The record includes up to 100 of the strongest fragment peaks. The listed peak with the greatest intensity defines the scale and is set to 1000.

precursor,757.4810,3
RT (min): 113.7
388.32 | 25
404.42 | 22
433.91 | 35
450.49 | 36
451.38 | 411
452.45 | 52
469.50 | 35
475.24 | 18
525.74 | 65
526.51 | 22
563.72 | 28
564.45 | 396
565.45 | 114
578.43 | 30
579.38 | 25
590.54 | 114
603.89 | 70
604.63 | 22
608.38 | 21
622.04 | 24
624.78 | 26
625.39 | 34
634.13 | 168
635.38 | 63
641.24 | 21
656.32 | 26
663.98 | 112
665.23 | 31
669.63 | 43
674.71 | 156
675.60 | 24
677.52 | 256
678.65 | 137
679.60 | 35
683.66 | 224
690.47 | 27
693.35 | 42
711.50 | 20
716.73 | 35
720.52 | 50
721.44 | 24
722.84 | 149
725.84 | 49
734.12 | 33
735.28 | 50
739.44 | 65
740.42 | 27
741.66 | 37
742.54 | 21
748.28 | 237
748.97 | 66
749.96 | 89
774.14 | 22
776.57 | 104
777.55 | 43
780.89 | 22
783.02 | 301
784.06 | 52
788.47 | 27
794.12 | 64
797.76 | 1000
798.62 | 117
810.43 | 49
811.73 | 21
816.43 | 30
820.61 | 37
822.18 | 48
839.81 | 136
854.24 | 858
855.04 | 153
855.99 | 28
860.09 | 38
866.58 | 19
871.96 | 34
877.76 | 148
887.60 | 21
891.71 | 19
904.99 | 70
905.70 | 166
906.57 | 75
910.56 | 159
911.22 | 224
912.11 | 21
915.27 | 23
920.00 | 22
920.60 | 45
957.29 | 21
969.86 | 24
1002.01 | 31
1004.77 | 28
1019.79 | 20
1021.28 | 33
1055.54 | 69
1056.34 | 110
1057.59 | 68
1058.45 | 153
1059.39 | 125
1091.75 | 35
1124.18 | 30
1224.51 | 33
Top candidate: (tmtpro)-K(tmtpro)EALESVEVLIK(tmtpro) - confident
Calculated mass: 2269.4079 Da
Precursor mass error: +5.9 ppm
Cleavages seen: 8 of 11
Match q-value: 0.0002
Source protein: Cytoskeleton-associated protein 5 (CKAP5, Q14008)
Observed mass: 2269.421 Da
Order taken from the database: K1-E2, A3-E5
Identified fragments:
mz,ion
451.38,y1
564.45,y2
677.52,y3
776.57,y4
905.70,y5
1004.77,y6
1091.75,y7
866.58,b2
590.54,b5(2+)
634.13,b6(2+)
683.66,b7(2+)
748.28,b8(2+)
797.76,b9(2+)
854.24,b10(2+)
910.56,b11(2+)
674.71,b7-18(2+)
452.45,y1 13C
565.45,y2 13C
678.65,y3 13C
777.55,y4 13C
906.57,y5 13C

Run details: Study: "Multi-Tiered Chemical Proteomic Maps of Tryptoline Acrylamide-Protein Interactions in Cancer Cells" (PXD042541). Sampled organism(s): Homo sapiens. The sample: strain: Ramos; material: cells. Proteins were subjected to digestion with trypsin. The experiment used CID for fragmentation. Fragment tolerance: 0.5 m/z.